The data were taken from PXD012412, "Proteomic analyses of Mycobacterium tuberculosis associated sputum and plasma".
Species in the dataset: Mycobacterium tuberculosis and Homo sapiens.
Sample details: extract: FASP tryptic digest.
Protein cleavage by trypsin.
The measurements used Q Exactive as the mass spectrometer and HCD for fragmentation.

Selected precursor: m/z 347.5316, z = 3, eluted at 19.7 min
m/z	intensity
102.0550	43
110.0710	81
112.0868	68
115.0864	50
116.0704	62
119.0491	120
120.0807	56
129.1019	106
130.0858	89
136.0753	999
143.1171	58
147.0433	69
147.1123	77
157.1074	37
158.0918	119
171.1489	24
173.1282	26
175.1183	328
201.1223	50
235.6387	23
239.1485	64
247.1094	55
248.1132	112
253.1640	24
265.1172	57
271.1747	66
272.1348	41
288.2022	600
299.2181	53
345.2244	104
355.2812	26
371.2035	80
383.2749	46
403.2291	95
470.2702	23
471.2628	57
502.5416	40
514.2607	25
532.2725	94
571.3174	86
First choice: LRAEEPGLR (98%)
Molecular formula: C44H77N15O14
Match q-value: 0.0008
Taxon: Homo sapiens
Order not shown by the fragments: L1-E4, E5-P6
Marked peaks: immonium E = 102.0550, immonium R-NH3 = 112.0868, y1-H2O+ = 157.1074, y1-NH3+ = 158.0918, y1+ = 175.1183, b4++ = 235.6387, b2-NH3+ = 253.1640, y2-NH3+ = 271.1747, y2+ = 288.2022, y3+ = 345.2244, b4+ = 470.2702, y5+ = 571.3174